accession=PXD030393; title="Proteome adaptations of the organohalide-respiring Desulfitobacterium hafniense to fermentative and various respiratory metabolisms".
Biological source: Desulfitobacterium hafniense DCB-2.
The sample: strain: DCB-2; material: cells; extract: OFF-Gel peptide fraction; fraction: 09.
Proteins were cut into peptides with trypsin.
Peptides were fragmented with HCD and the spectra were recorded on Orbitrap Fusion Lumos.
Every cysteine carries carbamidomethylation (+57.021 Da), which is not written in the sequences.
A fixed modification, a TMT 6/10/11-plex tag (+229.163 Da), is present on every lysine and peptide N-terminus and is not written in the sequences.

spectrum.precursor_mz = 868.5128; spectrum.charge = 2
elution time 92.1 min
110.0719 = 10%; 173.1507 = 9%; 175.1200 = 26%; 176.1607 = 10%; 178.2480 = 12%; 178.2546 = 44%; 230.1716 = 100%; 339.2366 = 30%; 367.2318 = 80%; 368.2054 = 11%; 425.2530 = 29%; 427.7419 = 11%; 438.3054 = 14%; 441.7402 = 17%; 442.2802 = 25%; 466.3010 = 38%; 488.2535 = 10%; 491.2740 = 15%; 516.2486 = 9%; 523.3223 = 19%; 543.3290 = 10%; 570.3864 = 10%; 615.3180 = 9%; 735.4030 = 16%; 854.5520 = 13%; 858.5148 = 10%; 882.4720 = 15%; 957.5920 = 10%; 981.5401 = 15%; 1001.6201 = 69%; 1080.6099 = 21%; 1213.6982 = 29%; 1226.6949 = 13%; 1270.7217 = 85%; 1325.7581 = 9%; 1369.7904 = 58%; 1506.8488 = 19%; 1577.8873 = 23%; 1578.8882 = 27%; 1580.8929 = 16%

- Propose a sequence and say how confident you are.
  HVGPDFVVITPGIR
Confidence: very strong
Close rivals: n/a

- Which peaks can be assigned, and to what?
  110.0719 [immonium H], 175.1200 [y1], 230.1716 [tag ion], 339.2366 [a1], 367.2318 [b1], 425.2530 [y4-NH3], 438.3054 [a2], 442.2802 [y4], 466.3010 [b2], 491.2740 [b7²⁺], 523.3223 [b3], 543.3290 [y5], 735.4030 [b5], 854.5520 [y8], 882.4720 [b6], 981.5401 [b7], 1001.6201 [y9], 1080.6099 [b8], 1213.6982 [y11], 1270.7217 [y12], 1369.7904 [y13]

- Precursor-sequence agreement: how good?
  With a calculated m/z of 868.5065, the error comes to +7.3 ppm.

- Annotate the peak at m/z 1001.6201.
  You are looking at y9 at m/z 1001.6201, which corresponds to the last 9 residues (FVVITPGIR), charge 1+.

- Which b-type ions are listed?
  b1, b2, b3, b5, b6, b7 and b8.

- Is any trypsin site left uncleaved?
  No, none.